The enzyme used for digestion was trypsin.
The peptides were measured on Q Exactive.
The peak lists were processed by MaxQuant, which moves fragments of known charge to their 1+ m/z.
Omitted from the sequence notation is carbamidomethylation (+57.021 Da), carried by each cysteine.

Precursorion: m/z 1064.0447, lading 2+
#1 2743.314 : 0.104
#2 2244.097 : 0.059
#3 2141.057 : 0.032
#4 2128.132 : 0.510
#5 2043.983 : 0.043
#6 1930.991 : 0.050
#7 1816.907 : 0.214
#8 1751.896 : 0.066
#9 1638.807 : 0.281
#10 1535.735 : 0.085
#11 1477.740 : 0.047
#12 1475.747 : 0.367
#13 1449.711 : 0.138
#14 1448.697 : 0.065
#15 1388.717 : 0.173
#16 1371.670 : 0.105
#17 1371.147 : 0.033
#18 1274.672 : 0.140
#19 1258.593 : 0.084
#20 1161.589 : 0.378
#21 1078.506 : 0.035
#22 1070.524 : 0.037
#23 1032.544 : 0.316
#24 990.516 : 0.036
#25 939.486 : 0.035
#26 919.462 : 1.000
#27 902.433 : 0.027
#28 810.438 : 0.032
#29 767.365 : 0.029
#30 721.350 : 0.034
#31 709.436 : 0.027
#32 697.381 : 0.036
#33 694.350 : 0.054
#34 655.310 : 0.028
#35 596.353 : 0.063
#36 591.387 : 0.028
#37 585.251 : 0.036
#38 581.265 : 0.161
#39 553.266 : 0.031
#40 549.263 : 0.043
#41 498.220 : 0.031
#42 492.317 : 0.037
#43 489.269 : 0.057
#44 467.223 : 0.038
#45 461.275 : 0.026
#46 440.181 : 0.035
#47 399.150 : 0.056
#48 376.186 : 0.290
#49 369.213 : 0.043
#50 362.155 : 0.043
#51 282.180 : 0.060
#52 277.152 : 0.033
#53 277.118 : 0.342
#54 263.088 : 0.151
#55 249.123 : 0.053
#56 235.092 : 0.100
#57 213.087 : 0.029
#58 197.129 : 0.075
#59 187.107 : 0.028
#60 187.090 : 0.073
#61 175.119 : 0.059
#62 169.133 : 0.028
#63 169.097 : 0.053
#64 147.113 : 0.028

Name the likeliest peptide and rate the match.
FEVLYSNLELPQINYER (confidence 0.99)

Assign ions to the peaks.
ion	m/z
y7	919.462
y9	1161.589
y12	1475.747
b2	277.118
y8	1032.544
b3	376.186
y13	1638.807
y11	1388.717
y4	581.265
y10	1274.672
y14	1751.896
y1	175.119
b4	489.269
y5	694.350
a2	249.123
y3	467.223
b9-NH3	1078.506
b6-H2O	721.350
y7-NH3	902.433
a4	461.275

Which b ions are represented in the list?
b2, b3 and b4.

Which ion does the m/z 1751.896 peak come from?
m/z 1751.896 is y14: the last 14 residues (LYSNLELPQINYER), charge 1+.

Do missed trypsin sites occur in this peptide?
None.

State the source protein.
Uncharacterized protein (NEMVEDRAFT_v1g241065, A7RVX8), residues 388 to 404 (not unique: other genes encoding it, 1).